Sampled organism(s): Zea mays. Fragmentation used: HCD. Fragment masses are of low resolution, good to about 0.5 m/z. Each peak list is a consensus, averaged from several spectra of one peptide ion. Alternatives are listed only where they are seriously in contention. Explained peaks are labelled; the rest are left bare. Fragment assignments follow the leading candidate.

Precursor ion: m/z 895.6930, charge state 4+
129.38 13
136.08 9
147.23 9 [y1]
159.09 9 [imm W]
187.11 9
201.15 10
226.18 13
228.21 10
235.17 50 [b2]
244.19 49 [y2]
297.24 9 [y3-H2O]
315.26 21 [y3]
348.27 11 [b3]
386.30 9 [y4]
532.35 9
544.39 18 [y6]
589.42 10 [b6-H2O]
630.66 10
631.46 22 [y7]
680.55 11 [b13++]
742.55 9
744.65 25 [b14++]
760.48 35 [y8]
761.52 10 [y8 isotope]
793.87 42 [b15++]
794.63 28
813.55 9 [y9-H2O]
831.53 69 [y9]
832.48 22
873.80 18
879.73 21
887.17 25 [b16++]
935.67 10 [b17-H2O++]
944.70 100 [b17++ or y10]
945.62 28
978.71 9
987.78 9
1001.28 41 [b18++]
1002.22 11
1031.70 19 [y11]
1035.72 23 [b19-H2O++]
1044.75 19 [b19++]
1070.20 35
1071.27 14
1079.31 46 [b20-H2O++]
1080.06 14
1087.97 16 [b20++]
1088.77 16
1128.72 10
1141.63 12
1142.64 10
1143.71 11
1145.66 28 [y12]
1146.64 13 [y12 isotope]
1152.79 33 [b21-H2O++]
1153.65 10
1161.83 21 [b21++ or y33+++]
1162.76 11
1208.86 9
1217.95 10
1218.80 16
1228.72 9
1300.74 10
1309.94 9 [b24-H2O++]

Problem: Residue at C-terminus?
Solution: The residue is lysine (K).

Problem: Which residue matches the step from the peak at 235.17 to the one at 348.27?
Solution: The gap equals 113.10 and corresponds to leucine or isoleucine (L/I), which has a residue mass of 113.08.

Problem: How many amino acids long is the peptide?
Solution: Residue count: 34.

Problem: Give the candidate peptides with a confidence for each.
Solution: PHISATWGDTGHVQVWDLSSFLNSLAESGTAAPK, probability 99%